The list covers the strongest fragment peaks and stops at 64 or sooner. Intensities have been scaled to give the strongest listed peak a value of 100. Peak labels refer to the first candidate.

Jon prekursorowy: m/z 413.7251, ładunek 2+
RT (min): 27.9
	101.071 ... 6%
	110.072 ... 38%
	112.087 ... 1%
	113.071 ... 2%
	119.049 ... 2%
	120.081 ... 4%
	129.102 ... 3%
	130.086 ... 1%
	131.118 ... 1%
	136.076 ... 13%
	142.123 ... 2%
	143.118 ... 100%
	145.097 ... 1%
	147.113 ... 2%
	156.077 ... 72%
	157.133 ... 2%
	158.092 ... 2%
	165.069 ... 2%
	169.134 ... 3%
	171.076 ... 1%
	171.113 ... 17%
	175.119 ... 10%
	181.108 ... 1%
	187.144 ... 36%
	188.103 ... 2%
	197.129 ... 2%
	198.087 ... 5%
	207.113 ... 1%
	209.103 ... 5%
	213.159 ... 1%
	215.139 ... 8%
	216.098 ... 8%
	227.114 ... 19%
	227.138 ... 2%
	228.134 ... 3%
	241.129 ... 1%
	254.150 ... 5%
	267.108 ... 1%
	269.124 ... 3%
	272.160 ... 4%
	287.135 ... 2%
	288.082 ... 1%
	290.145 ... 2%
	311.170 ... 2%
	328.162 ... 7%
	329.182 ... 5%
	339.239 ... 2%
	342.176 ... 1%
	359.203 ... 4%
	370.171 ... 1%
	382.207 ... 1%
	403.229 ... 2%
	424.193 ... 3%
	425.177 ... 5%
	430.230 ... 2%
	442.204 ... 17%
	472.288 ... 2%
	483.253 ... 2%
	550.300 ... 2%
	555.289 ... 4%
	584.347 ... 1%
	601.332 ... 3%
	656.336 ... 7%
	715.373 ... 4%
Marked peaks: 156.077 -> y1 | 227.114 -> y2 | 328.162 -> y3 | 442.204 -> y4 | 555.289 -> y5 | 656.336 -> y6 | 171.113 -> b2 | 272.160 -> b3 | 209.103 -> y2-H2O | 424.193 -> y4-H2O | 425.177 -> y4-NH3 | 254.150 -> b3-H2O | 143.118 -> a2 | 187.144 -> internal-IT-CO | 188.103 -> internal-NT-CO | 197.129 -> internal-IT-H2O | 198.087 -> internal-NT-H2O | 215.139 -> internal-IT | 216.098 -> internal-NT | 228.134 -> internal-IN | 269.124 -> internal-NTA-H2O | 287.135 -> internal-NTA | 311.170 -> internal-TIN-H2O | 329.182 -> internal-TIN | 430.230 -> internal-TINT | 110.072 -> imm H
Candidate peptides:
1. GITINTAH, probability 0.99
PTMs: none; Theoretical neutral mass: 825.4345 Da; Error: +1.4 ppm; Matched intensity: 80%; Bonds covered: 6 of 7; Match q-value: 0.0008; Protein: Elongation factor Tu (tuf, P33171); Taxon: Synechococcus elongatus; Precursor neutral mass: 825.436 Da

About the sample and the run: The analysed material came from Synechococcus elongatus PCC 7942 = FACHB-805. The study examines how thylakoid membranes and photosynthetic complexes are formed in the cyanobacterium Synechococcus elongatus PCC 7942. Thylakoid biogenesis was modulated by light: cultures were grown 14 days under growth light or high light, then the high-light culture was moved to low light for 5 days. Thylakoid membrane proteomes were compared across these stages by label-free quantification. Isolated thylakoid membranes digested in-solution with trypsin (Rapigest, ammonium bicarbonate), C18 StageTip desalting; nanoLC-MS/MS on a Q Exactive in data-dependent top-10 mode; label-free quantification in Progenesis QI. The digesting enzyme was trypsin. MS instrument: Q Exactive.